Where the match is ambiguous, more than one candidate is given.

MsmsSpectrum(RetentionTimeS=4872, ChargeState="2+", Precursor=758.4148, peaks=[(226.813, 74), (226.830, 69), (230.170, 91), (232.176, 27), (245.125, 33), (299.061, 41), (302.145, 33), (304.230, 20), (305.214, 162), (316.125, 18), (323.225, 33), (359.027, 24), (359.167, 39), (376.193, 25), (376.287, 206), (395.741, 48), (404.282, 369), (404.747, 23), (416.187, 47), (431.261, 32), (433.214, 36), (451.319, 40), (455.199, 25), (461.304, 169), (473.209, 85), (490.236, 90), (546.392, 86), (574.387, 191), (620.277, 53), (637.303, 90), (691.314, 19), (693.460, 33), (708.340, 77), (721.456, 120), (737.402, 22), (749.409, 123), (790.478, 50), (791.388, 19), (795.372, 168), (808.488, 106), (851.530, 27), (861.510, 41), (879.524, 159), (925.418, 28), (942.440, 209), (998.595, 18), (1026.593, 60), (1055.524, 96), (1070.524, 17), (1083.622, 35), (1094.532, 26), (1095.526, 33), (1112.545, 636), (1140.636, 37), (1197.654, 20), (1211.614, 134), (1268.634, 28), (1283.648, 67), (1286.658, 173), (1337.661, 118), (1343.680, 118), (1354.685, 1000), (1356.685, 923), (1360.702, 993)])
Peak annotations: y4 (376.19), y5 +G (433.21), y6 +G (490.24), y7 +F (637.30), y8 +A (708.34), y9 +S (795.37), y10 +F (942.44), y11 +L (1055.52), y12 +G (1112.55), b1 +[+304.2071]-V (404.28), b2 +G (461.30), b3 +L (574.39), b4 +F (721.46), b5 +S (808.49), b6 +A (879.52), b7 +F (1026.59), b8 +G (1083.62), b9 +G (1140.64), b10 +G (1197.65), y2-NH3 (245.13), y3-NH3 (302.15), y4-NH3 (359.17), y5-NH3 (416.19), y6-NH3 (473.21), y7-NH3 (620.28), y8-NH3 (691.31), y10-NH3 (925.42), y12-H2O (1094.53), y12-NH3 (1095.53), b5-H2O (790.48), b6-H2O (861.51), a1 (376.29), a3 (546.39), a4 (693.46), a6 (851.53), a7 (998.60), parent-H2O(2+) (749.41), cleaved tag (305.21)
Top hit: [+304.2071]-VGLFSAFGGGGSR, almost certain, 99%
Modifications: a TMTpro tag on the N-terminus; Molecular formula: C62[13C]7H107N17[15N]2O19; Theoretical neutral mass: 1514.8166 Da; Precursor mass error: -1.0 ppm; Intensity explained: 48%; Backbone bonds with an ion: 10 of 12; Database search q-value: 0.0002; Measured neutral mass: 1514.815 Da; Residues whose order the peaks leave open: G11-R13

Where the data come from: Taxon: Bdellovibrio bacteriovorus HD100. Sample conditions: strain: HD100 and K-12 MG1655; material: cell pellet; genotype: wild type; medium: Ca/HEPES buffer. Proteolysis was carried out with trypsin. Acquisition instrument: Orbitrap Fusion Lumos.